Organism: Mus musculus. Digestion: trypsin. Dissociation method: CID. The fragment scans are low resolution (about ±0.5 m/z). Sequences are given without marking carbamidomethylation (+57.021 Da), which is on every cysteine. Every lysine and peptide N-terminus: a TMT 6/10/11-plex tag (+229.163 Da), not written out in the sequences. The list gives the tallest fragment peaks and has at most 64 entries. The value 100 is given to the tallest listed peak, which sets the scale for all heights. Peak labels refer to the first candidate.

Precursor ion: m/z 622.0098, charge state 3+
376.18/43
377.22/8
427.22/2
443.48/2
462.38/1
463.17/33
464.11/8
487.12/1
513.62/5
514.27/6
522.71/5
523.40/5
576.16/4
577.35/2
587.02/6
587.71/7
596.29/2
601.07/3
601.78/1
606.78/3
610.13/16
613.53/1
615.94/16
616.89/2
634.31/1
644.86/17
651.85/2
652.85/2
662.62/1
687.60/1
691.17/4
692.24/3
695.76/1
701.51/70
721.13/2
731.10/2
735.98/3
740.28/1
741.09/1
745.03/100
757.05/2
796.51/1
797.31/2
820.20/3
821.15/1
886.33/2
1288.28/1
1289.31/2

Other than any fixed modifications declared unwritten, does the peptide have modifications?
None.

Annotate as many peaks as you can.
376.18 y1 +K; 463.17 y2 +S; 576.16 y3 +L; 691.17 y4 +D; 820.20 y5 +E; 886.33 b6; 522.71 b8^2 +SA; 587.02 b9^2 +E; 644.86 b10^2 +D; 701.51 b11^2 +L; 745.03 b12^2 +S; 513.62 b8-H2O^2; 735.98 b12-H2O^2; 615.94 precursor-H2O^3; 377.22 y1 13C; 464.11 y2 13C; 577.35 y3 13C; 821.15 y5 13C

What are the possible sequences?
MVSPIESAEDLSK (0.99)

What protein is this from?
Glutamate receptor 2 (Gria2, P23819), residues 650 to 662.

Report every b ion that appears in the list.
b6, b8, b9, b10, b11 and b12.